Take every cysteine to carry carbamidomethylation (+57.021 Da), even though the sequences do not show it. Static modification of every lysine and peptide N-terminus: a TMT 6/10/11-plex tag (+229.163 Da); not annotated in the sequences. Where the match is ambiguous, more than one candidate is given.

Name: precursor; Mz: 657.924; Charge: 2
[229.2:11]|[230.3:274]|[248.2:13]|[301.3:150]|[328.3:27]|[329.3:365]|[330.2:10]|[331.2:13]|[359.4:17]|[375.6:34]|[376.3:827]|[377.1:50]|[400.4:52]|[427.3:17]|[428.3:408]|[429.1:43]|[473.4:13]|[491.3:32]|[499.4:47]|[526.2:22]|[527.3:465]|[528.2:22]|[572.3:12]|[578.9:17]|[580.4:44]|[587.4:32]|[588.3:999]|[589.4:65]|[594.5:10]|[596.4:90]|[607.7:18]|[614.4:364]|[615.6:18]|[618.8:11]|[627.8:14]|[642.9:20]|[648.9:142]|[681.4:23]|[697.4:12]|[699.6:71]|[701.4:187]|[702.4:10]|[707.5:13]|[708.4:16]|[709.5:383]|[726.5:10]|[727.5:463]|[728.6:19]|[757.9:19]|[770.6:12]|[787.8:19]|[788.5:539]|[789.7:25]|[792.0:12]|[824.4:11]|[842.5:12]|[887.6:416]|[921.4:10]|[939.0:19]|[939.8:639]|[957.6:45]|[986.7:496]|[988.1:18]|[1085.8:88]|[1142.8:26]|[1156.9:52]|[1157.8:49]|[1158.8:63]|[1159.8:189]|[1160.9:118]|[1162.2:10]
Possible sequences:
  VVVSLPDK, 0.99
Chemical formula: C55[13C]8H109N11[15N]2O16
Theoretical neutral mass: 1313.8324 Da
Share of listed intensity explained: 82%
Bond coverage: 7 of 7
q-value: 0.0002
Protein match: Coatomer subunit gamma (PAPYR_2264, A0ABQ8UPY7)
Protein positions: 353-360
Measured neutral mass: 1313.833 Da
Annotation:
| m/z | ion |
|---|---|
| 376.3 | y1 |
| 491.3 | y2 |
| 588.3 | y3 |
| 701.4 | y4 |
| 788.5 | y5 |
| 887.6 | y6 |
| 986.7 | y7 |
| 329.3 | b1 |
| 428.3 | b2 |
| 527.3 | b3 |
| 614.4 | b4 |
| 727.5 | b5 |
| 939.8 | b7 |
| 596.4 | b4-18 |
| 709.5 | b5-18 |
| 301.3 | a1 |
| 400.4 | a2 |
| 499.4 | a3 |
| 699.6 | a5 |
| 648.9 | precursor-18^2 |
| 528.2 | b3 13C |
| 589.4 | y3 13C |
| 615.6 | b4 13C |
| 702.4 | y4 13C |
| 728.6 | b5 13C |
| 789.7 | y5 13C |

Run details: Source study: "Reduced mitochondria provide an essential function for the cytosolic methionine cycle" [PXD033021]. The sample was obtained from Paratrimastix pyriformis. The study maps the subcellular proteome of the free-living anaerobic flagellate Paratrimastix pyriformis, which has reduced mitochondria, using LOPIT. Differential centrifugation fractions were TMT-labelled, pooled into one multiplex and split into high-pH reversed-phase fractions, to assign proteins to organelles including those of one-carbon folate metabolism. The sample: material: cells; tmt channels: differential centrifugation subcellular fractions (LOPIT). Protease used: trypsin. Setup: Orbitrap Fusion, CID. Low-resolution MS/MS; allow 0.5 m/z on fragment masses.